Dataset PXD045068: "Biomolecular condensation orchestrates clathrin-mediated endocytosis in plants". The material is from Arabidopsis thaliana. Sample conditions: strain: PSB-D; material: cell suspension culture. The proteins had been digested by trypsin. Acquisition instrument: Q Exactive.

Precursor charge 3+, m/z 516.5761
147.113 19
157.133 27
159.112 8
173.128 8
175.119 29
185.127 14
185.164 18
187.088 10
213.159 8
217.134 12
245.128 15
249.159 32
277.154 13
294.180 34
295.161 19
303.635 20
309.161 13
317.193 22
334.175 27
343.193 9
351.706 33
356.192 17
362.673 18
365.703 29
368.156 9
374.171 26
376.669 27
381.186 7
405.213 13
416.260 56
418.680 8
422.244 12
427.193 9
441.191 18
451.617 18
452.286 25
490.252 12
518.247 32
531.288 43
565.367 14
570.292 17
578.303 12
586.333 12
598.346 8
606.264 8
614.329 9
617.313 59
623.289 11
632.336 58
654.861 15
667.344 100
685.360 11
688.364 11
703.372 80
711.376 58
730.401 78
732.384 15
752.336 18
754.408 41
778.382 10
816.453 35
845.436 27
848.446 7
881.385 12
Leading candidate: KGHGENEEPFEFK
Confidence: confident, 99%
Modifications: none
Elemental formula: C69H98N18O23
Explained intensity: 25%
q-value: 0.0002
Residues the ladder does not order: K1-N6, F10-E11
Marked peaks: 147.11 y1; 277.15 y2-17; 294.18 y2; 303.64 b6-17^2; 334.18 y5^2; 368.16 b7-17^2; 374.17 int(EPF); 376.67 b7^2; 405.21 y3-18; 441.19 b8^2; 570.29 y4; 606.26 b6-17; 623.29 b6; 667.34 y5; 752.34 b7; 778.38 y6-18